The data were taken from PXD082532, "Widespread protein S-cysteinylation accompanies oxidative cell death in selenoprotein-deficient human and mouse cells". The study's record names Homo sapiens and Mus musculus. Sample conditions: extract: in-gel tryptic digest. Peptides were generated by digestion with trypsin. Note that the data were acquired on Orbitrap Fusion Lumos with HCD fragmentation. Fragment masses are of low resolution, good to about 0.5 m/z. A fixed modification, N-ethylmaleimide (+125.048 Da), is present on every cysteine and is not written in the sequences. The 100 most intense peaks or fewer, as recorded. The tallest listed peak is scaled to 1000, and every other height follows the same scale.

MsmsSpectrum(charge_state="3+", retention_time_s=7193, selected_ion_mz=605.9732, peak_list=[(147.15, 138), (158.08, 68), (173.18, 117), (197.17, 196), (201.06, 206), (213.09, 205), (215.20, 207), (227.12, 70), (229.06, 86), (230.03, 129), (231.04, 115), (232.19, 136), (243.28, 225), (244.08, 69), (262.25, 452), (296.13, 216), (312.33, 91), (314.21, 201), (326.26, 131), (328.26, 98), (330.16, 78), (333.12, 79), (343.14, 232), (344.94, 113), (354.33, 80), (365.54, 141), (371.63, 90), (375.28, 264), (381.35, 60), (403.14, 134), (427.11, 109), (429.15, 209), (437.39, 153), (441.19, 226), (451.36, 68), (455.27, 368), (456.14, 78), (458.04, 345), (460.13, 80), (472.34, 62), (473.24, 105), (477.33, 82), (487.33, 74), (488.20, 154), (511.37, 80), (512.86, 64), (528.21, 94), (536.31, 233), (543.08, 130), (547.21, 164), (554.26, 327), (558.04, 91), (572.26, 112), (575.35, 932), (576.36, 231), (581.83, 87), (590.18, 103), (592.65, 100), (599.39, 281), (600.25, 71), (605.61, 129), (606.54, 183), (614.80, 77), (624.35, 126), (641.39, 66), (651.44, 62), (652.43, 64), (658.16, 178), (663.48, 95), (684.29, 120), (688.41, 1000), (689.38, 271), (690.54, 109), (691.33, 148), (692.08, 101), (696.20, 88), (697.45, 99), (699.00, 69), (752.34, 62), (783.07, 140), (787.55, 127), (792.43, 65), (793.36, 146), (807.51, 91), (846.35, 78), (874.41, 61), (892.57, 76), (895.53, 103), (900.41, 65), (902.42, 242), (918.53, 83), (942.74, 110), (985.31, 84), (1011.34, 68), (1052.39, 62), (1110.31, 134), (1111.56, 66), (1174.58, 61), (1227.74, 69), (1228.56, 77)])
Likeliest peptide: ELETVCNDVLSLLDK
Confidence in the match: 99%
Alternative assignments: none
PTMs: only the fixed ones
Molecular formula: C78H130N18O29S
Monoisotopic mass: 1814.8972 Da
Backbone bonds with an ion: 10 of 14
Taxon: Homo sapiens
Peak annotations:
- 147.15: y1
- 262.25: y2
- 375.28: y3
- 488.20: y4
- 575.35: y5
- 688.41: y6
- 344.94: y6^2
- 902.42: y8
- 243.28: b2
- 473.24: b4
- 572.26: b5
- 458.04: b7^2
- 455.27: b4-H2O
- 554.26: b5-H2O
- 1011.34: b8-H2O
- 1111.56: b9-NH3
- 215.20: a2
- 787.55: y7 or y13^2
- 456.14: b4-H2O isotope
- 576.36: y5 isotope
- 689.38: y6 isotope